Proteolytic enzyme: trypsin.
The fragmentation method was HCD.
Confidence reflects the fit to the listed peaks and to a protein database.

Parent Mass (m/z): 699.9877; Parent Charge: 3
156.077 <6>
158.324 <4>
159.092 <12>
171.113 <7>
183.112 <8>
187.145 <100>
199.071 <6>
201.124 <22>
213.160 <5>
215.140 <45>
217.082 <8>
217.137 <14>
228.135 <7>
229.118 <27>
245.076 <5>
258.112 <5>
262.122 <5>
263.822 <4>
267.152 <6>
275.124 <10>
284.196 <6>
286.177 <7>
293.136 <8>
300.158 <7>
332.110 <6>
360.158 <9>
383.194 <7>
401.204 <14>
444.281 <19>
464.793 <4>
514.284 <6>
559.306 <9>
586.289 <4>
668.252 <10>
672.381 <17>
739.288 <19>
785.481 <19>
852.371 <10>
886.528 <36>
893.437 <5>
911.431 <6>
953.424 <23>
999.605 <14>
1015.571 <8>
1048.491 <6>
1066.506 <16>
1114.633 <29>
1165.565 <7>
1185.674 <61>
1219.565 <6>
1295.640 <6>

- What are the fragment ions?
  y1	156.08
y2	293.14
y5	668.25
y6	739.29
y7	852.37
y8	953.42
y9	1066.51
y10	1165.57
b2	229.12
b3	360.16
y2-H2O	275.12
y9-H2O	1048.49
a2	201.12
int TIA	286.18
int IAD	300.16
int DES	332.11
int TIAD	401.20

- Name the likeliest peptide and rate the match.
  IDMIDESEVLTIADEMHH
Conf.: very high, 99%

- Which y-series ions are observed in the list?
  y1, y2, y5, y6, y7, y8, y9 and y10.

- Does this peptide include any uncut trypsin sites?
  Zero.

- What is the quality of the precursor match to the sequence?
  Theoretical m/z 699.9871; mass error +0.9 ppm.

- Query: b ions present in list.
  b2 and b3.